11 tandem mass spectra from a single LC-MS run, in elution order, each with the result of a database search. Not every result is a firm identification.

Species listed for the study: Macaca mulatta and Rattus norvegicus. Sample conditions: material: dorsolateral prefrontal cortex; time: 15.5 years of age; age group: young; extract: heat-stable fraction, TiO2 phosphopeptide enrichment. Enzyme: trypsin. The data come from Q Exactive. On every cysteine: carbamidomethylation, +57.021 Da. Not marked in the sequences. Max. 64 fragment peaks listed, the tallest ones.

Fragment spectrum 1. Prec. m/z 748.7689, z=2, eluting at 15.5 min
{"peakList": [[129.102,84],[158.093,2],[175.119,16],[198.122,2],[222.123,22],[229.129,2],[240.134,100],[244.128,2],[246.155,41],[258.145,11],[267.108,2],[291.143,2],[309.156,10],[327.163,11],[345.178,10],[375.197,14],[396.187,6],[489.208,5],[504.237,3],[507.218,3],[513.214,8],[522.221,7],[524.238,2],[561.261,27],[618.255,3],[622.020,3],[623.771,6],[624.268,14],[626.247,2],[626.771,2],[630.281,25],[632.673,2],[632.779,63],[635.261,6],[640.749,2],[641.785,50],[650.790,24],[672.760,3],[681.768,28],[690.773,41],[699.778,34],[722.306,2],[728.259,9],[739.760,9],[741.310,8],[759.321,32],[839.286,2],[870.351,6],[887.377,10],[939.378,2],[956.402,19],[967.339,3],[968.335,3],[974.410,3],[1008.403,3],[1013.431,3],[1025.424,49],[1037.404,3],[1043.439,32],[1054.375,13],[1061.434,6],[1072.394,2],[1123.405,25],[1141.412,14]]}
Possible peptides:
* EKSS(ph)QES(ph)GEEAR - 65%
* EKS(ph)SQES(ph)GEEAR - 35%
Measured neutral mass: 1495.523 Da
Labelled peaks for the leading candidate:
  158.093 y1-NH3
  175.119 y1
  229.129 y2-NH3
  240.134 b2-H2O
  246.155 y2
  258.145 b2
  327.163 b3-H2O
  345.178 b3
  375.197 y3
  504.237 y4
  561.261 y5
  630.281 y6-H3PO4
  635.261 y11-H3PO4 2+
  699.778 parent-H3PO4 2+
  728.259 y6
  739.760 parent-H2O 2+
  759.321 y7-H3PO4
  839.286 y7-H2O
  887.377 y8-H3PO4
  967.339 y8-H2O
  968.335 y8-NH3
  1054.375 y9-H3PO4
  1141.412 y10-H3PO4

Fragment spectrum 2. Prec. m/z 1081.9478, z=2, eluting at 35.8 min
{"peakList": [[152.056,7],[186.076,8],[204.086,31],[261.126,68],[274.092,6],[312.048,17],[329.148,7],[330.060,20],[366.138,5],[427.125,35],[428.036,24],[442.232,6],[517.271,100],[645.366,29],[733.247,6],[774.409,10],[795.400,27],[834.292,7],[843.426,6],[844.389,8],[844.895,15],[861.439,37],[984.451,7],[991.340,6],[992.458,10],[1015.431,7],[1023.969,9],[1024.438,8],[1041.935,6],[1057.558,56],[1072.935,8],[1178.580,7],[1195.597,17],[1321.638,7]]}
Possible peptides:
* EM(ox)SGSNETSS(ph)PVSEKPSASR - 65%
* EM(ox)SGSNET(ph)SSPVSEKPSASR - 10%
* EM(ox)SGSNETS(ph)SPVSEKPSASR - 10%
* EM(ox)S(ph)GSNETSSPVSEKPSASR - 5%
Measured neutral mass: 2161.881 Da
Labelled peaks for the leading candidate:
  517.271 y5
  645.366 y6
  733.247 b7-H2O
  774.409 y7
  834.292 b8-H2O
  843.426 y8-H2O
  861.439 y8
  1057.558 y10
  1072.935 parent-H2O 2+

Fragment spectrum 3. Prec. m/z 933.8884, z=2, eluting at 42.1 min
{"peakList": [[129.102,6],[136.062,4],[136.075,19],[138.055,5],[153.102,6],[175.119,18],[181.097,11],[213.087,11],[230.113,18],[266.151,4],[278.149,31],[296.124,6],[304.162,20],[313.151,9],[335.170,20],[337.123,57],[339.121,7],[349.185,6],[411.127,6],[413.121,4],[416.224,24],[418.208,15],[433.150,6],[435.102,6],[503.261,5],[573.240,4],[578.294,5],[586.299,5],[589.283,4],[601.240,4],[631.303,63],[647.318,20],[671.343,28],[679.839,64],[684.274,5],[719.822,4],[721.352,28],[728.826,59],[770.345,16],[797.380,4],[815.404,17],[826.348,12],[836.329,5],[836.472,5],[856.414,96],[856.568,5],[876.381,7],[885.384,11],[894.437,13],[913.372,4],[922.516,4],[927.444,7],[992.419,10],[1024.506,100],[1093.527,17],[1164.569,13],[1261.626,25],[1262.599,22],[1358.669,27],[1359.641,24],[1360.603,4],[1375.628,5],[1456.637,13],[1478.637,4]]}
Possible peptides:
* TQT(ph)PPAS(ph)PAPQPTEER - 99%
Mods: phosphorylation on T3 and phosphorylation on S7 | Precursor mass error: +1.3 ppm | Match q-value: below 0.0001 | Measured neutral mass: 1865.762 Da | Order not fixed by the main ion series: T1-Q2, P4-S7, P10-Q11, P12-E14
Labelled peaks:
  175.119 y1
  213.087 b2-NH3
  230.113 b2
  266.151 int(PPA)
  304.162 y2
  313.151 b3-H3PO4
  411.127 b3
  433.150 int(PPAS(ph))
  578.294 b6-H3PO4
  601.240 int(PPAS(ph)PA)
  631.303 y5
  679.839 y13-H3PO4 2+
  719.822 y13-H2O 2+
  728.826 y13 2+
  770.345 y14-H3PO4 2+
  856.414 y7
  913.372 b9-H3PO4
  927.444 y8
  1024.506 y9
  1093.527 y10-H3PO4
  1164.569 y11-H3PO4
  1261.626 y12-H3PO4
  1358.669 y13-H3PO4
  1456.637 y13

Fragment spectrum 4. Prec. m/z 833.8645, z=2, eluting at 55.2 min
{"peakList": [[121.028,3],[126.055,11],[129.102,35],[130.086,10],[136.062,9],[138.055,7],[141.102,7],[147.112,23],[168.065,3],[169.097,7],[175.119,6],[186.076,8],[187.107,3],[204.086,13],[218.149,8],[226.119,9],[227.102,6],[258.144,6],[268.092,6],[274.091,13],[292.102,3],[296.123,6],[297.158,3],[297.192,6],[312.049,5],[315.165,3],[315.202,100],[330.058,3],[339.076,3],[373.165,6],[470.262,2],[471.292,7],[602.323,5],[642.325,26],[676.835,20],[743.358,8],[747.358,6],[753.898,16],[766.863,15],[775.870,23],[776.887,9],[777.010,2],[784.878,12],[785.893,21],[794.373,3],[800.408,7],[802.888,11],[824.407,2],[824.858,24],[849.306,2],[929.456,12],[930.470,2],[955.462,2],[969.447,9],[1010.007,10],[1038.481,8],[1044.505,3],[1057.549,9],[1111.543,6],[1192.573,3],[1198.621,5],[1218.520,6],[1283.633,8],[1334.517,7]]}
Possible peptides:
* ESS(ph)PEKEAEEGVPAK - 98%
Mods: phosphorylation on S3 | Precursor mass error: +0.6 ppm | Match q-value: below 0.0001 | Measured neutral mass: 1665.714 Da | Order not fixed by the main ion series: E1-S3, P4-E5, A8-E10, G11-V12
Labelled peaks:
  129.102 y1-H2O
  130.086 y1-NH3
  141.102 int(PA-CO)
  147.112 y1
  169.097 int(PA)
  218.149 y2
  227.102 int(PE)
  258.144 int(EK)
  297.192 y3-H2O
  315.202 y3
  471.292 y5
  642.325 y12 2+
  676.835 y13-H3PO4 2+
  784.878 parent-H3PO4 2+
  800.408 y8
  824.858 parent-H2O 2+
  849.306 b7-H2O
  929.456 y9
  1057.549 y10
  1283.633 y12
  1334.517 b12-H2O

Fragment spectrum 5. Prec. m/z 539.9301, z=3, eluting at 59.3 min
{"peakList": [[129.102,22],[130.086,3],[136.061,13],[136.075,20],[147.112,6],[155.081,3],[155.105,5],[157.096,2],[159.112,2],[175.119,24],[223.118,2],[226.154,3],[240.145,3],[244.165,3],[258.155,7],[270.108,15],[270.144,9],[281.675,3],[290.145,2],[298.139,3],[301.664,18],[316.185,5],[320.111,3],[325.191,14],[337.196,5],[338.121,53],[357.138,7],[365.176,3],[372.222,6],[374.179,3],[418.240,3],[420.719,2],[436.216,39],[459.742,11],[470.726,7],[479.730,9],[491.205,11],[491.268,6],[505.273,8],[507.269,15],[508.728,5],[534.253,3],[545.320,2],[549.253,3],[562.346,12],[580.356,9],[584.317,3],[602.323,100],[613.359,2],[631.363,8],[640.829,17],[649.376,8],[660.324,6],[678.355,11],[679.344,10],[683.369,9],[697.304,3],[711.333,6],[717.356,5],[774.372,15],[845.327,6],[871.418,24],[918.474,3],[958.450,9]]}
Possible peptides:
* SPSVQIDSGSSVPSDR - 90%
Mods: none | Precursor mass error: +2.6 ppm | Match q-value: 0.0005 | Measured neutral mass: 1616.768 Da | Order not fixed by the main ion series: S1-P2, S3-G9, S11-S14
Labelled peaks:
  157.096 a2
  175.119 y1
  290.145 y2
  365.176 y7-H2O 2+
  374.179 y7 2+
  534.253 parent-NH3 3+
  660.324 y6
  717.356 y14 2+
  871.418 b9
  958.450 b10

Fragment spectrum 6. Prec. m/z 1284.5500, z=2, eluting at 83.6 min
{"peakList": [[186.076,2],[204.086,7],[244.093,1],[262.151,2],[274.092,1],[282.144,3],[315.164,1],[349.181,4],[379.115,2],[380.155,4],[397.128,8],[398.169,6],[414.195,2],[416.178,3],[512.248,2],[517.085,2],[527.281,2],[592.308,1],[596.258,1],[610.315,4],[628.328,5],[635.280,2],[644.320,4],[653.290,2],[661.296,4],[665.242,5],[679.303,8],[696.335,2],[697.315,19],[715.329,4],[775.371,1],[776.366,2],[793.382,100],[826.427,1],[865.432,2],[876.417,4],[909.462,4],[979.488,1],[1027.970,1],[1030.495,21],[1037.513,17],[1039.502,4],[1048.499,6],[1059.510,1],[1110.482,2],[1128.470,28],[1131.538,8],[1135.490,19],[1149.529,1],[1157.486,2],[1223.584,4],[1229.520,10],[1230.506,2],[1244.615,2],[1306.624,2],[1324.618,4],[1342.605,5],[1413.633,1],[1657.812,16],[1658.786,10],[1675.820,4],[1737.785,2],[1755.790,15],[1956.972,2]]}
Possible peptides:
* SGTST(ph)PTTPGSTAITPGT(ph)PPSYSSR - 40%
* SGTS(ph)TPTTPGSTAITPGT(ph)PPSYSSR - 25%
* S(ph)GTSTPTTPGSTAITPGT(ph)PPSYSSR - 20%
* SGT(ph)STPTTPGSTAITPGT(ph)PPSYSSR - 15%
Measured neutral mass: 2567.085 Da
Labelled peaks for the leading candidate:
  262.151 y2
  282.144 int(PPS)
  349.181 y3
  414.195 int(PGSTA)
  416.178 b5-H3PO4
  512.248 y4
  527.281 int(PGSTAI)
  679.303 y6-NH3
  696.335 y6
  715.329 b8-H3PO4
  775.371 y7-H2O
  776.366 y7-NH3
  793.382 y7
  876.417 y8-H3PO4
  1027.970 y20 2+
  1030.495 y10-H3PO4
  1128.470 y10
  1131.538 y11-H3PO4
  1229.520 y11
  1244.615 y12-H3PO4
  1342.605 y12
  1413.633 y13
  1657.812 y17-H3PO4
  1737.785 y17-H2O
  1755.790 y17
  1956.972 y20-H3PO4

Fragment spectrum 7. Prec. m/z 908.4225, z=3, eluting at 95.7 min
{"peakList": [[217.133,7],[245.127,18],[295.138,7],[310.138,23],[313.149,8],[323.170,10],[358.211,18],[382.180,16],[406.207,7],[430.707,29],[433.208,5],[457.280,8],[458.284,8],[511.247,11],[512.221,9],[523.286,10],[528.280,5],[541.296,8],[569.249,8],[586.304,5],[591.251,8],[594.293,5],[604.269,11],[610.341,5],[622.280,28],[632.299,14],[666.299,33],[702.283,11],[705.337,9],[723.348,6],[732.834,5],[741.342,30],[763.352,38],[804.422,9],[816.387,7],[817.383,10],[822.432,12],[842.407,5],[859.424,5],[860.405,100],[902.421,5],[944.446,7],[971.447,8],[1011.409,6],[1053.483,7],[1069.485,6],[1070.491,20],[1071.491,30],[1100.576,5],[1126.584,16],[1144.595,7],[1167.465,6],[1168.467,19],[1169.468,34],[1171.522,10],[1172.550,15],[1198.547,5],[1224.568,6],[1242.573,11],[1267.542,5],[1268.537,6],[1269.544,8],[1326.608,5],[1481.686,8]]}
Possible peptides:
* ATLGPTPTT(ph)PPQPPDPSQPPPGPMQH - 65%
* ATLGPTPT(ph)TPPQPPDPSQPPPGPMQH - 15%
* ATLGPT(ph)PTTPPQPPDPSQPPPGPMQH - 5%
Measured neutral mass: 2722.246 Da
Labelled peaks for the leading candidate:
  295.138 int(PSQ-H2O)
  310.138 int(PPD)
  313.149 int(PSQ)
  323.170 int(PPQ)
  382.180 y7 2+
  430.707 y8 2+
  523.286 b6-H2O
  541.296 b6
  569.249 y5
  622.280 int(PPDPSQ)
  632.299 int(PPQPPD)
  666.299 y6
  702.283 int(PTT(ph)PPQ)
  732.834 y14-NH3 2+
  741.342 y14 2+
  763.352 y7
  822.432 b9-H3PO4
  860.405 y8
  902.421 y17 2+
  1144.595 b12-H3PO4
  1172.550 y11
  1224.568 b12-H2O
  1242.573 b12
  1326.608 y25 2+
  1481.686 y14

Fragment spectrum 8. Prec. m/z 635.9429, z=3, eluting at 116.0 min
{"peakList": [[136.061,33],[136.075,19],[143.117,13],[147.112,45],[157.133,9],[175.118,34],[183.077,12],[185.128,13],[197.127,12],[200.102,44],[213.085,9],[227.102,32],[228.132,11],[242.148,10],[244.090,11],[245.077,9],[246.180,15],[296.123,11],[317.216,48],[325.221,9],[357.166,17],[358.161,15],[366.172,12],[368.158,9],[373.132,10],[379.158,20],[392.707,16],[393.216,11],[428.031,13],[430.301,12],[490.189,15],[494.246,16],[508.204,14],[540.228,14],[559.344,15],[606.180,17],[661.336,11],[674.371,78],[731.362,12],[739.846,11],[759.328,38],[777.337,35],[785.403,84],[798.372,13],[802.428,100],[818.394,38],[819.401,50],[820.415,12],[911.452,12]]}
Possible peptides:
* ETS(ph)PESS(ph)LIQDEIAVK - 35%
* ET(ph)S(ph)PESSLIQDEIAVK - 25%
* ETS(ph)PES(ph)SLIQDEIAVK - 15%
* ET(ph)SPESS(ph)LIQDEIAVK - 5%
Measured neutral mass: 1904.807 Da
Labelled peaks for the leading candidate:
  147.112 y1
  213.085 b2-H2O
  246.180 y2
  317.216 y3
  358.161 int(DEI)
  373.132 int(QDE)
  430.301 y4
  559.344 y5
  606.180 b5-H2O
  674.371 y6
  785.403 y7-NH3
  802.428 y7

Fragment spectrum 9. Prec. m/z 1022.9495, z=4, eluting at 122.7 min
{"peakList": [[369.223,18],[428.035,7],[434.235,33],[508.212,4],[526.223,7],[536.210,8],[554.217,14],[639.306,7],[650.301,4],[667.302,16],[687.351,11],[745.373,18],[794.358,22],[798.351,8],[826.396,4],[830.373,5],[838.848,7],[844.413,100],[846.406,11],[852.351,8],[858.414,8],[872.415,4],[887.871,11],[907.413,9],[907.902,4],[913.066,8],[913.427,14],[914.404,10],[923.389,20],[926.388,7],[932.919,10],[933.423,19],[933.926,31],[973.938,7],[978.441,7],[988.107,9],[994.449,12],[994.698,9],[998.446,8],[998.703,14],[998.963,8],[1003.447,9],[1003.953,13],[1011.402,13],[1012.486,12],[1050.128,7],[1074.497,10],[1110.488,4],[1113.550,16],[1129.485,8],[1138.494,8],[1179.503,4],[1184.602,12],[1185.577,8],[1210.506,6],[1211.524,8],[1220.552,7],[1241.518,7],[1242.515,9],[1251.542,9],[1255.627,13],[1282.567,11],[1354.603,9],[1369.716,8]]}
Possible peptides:
* EETGHLMQAEDTSHHAAPM(ox)SVPEPHAATVS(ph)PPTDGTTR - 90%
Mods: oxidation on M19 and phosphorylation on S30 | Precursor mass error: +0.3 ppm | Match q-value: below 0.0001 | Measured neutral mass: 4087.769 Da | Order not fixed by the main ion series: E1-H5, A9-D11, T12-H15, P18-V21, P22-E23, P24-A26, T33-D34, G35-R38
Labelled peaks:
  434.235 y4
  526.223 a5
  536.210 b5-H2O
  554.217 b5
  639.306 a6
  650.301 y6
  667.302 b6
  745.373 y15-H3PO4 2+
  794.358 y15 2+
  798.351 b7
  826.396 y8-H2O
  844.413 y8
  852.351 b15 2+
  858.414 y17-H3PO4 2+
  887.871 b16 2+
  907.413 y17 2+
  913.427 y9-H3PO4
  914.404 b17-H2O 2+
  923.389 b17 2+
  926.388 b8
  998.446 parent-H3PO4 4+
  998.703 parent-H3PO4 4+ M+1
  1011.402 y9
  1012.486 y10-H3PO4
  1110.488 y10
  1113.550 y11-H3PO4
  1129.485 b21-H2O 2+
  1138.494 b21 2+
  1184.602 y12-H3PO4
  1211.524 y11
  1241.518 b11
  1242.515 b23-H2O 2+
  1251.542 b23 2+
  1255.627 y13-H3PO4
  1282.567 y12

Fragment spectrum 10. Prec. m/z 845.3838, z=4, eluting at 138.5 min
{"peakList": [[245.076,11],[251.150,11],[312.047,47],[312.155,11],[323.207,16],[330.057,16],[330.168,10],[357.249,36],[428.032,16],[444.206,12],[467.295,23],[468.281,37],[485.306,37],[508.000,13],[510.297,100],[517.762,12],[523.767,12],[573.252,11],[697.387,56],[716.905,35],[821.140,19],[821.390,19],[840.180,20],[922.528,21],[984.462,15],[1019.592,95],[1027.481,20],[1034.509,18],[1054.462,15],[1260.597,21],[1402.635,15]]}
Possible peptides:
* SLENET(ph)LNKEEDCHS(ph)PTSKPPKPDQPLK - 45%
* SLENETLNKEEDCHS(ph)PTS(ph)KPPKPDQPLK - 25%
* SLENETLNKEEDCHS(ph)PT(ph)SKPPKPDQPLK - 15%
Measured neutral mass: 3377.506 Da
Labelled peaks for the leading candidate:
  245.076 int(ED)
  312.155 b3-H2O
  323.207 int(KPP)
  330.168 b3
  357.249 y3
  444.206 b4
  467.295 y4-H2O
  468.281 y4-NH3
  485.306 y4
  510.297 y9 2+
  573.252 b5
  697.387 y6
  716.905 y13 2+
  922.528 y8
  1019.592 y9

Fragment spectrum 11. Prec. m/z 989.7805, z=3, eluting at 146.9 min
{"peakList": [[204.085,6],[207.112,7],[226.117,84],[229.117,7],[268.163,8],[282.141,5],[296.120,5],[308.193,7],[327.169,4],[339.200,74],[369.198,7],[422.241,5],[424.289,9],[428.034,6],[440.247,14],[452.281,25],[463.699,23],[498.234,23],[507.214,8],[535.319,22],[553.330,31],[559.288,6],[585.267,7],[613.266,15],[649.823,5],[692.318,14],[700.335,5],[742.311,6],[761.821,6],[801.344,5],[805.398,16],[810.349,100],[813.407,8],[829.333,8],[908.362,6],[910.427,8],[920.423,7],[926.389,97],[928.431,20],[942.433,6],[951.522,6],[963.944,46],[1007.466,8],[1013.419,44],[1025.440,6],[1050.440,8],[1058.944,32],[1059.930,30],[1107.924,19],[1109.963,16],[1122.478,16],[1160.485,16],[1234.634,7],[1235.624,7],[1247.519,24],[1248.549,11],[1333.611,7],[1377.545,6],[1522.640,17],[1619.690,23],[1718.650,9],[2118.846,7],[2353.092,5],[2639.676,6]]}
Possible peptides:
* TVPQLLTPGLMGES(ph)SESFSPSEDEGHR - 45%
* TVPQLLTPGLMGESS(ph)ESFSPSEDEGHR - 45%
Measured neutral mass: 2966.320 Da
Labelled peaks for the leading candidate:
  268.163 int(PGL)
  339.200 int(PQL)
  369.198 y3
  452.281 int(PQLL)
  463.699 y8 2+
  498.234 y4
  507.214 y9 2+
  553.330 int(PQLLT)
  585.267 int(PGLMGE)
  613.266 y5
  742.311 y6
  829.333 y7
  926.389 y8
  1013.419 y9
  1058.944 y20-H3PO4 2+
  1107.924 y20 2+
  1160.485 y10
  1247.519 y11
  1718.650 y16-H3PO4